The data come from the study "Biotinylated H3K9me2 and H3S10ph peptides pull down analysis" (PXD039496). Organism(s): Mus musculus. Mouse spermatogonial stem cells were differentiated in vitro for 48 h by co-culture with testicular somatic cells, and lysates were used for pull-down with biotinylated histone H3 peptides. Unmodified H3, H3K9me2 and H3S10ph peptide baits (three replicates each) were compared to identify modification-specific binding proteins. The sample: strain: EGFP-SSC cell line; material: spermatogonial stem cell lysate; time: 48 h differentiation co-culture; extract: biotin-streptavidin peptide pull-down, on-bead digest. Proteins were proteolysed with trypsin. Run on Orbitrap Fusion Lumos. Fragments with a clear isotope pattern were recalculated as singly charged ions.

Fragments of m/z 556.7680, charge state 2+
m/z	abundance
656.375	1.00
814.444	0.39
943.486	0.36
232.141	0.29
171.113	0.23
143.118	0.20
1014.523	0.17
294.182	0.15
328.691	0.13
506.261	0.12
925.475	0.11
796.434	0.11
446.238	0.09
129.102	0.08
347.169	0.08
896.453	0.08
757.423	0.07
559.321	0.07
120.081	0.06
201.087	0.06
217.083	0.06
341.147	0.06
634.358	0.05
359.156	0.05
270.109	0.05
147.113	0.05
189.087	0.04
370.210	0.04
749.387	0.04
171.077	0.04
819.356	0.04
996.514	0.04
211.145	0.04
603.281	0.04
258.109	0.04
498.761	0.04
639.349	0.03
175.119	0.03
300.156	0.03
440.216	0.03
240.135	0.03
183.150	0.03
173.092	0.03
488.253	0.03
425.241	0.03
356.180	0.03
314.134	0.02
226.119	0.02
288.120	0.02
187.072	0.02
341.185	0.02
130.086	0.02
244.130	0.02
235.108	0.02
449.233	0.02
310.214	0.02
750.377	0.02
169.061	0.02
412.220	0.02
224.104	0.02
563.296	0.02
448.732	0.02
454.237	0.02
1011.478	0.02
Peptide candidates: {"TDFDKPDFK": 0.99}
PTMs: none | Molecular formula: C51H73N11O17 | Mass error: +2.6 ppm | Matched intensity: 18% | Protein match: S1 RNA-binding domain-containing protein 1 (Srbd1, Q497V5) | Residues: 886-894 | Order not shown by the fragments: P6-D7
Assignments:
120.081: imm(F)
129.102: y1-H2O
130.086: y1-NH3
147.113: y1
189.087: a2
217.083: b2
294.182: y2
440.216: y7-NH3++
448.732: y7++
449.233: y7++ isotope
488.253: y4-H2O
506.261: y4
634.358: y5
749.387: y6
819.356: b7
896.453: y7
1011.478: y8